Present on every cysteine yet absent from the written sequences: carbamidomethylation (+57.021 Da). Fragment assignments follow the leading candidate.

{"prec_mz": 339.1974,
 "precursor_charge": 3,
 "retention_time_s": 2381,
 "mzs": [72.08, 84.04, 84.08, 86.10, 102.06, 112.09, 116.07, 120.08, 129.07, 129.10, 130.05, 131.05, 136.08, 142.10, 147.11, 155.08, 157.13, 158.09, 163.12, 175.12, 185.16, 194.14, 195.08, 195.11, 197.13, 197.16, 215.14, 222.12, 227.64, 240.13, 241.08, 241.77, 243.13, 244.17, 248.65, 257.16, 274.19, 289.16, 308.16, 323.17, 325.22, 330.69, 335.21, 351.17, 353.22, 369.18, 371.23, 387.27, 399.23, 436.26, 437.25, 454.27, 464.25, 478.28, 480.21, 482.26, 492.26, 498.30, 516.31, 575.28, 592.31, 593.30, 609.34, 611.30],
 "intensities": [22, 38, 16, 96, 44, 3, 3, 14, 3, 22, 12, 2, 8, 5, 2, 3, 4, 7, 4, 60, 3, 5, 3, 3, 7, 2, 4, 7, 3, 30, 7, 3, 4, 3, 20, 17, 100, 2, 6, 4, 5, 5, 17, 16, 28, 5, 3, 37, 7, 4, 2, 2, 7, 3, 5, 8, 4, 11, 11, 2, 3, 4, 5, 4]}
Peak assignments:
| m/z | ion |
|---|---|
| 72.08 | immonium V |
| 84.04 | immonium E-H2O |
| 84.08 | immonium K-NH3 |
| 86.10 | immonium L/I |
| 102.06 | a(1) |
| 112.09 | immonium R-NH3 |
| 158.09 | y(1)-NH3 |
| 175.12 | y(1) |
| 194.14 | y(3)++ |
| 215.14 | int. IE-CO |
| 240.13 | b(2)-H2O |
| 243.13 | int. IE |
| 257.16 | y(2)-NH3 |
| 274.19 | y(2) |
| 353.22 | b(3)-H2O |
| 371.23 | b(3) |
| 387.27 | y(3) |
| 482.26 | b(4)-H2O |
| 498.30 | y(4)-H2O |
| 516.31 | y(4) |
| 611.30 | b(5)-H2O |
ID: EKIEEIVR
Est. probability: 0.99
PTMs: none
Formula: C44H78N12O15
Theoretical neutral mass: 1014.5710 Da
Precursor error: -0.6 ppm
Bond coverage: 5 of 7
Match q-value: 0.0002
Organism: Segatella baroniae
Measured neutral mass: 1014.570 Da
Residues the ladder does not order: E1-I3

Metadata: The sample comes from Segatella baroniae B14. The sample: strain: B14; material: cells; medium: M2-B. Enzyme used for proteolysis: trypsin. MS instrument: Q Exactive HF | fragmentation: HCD.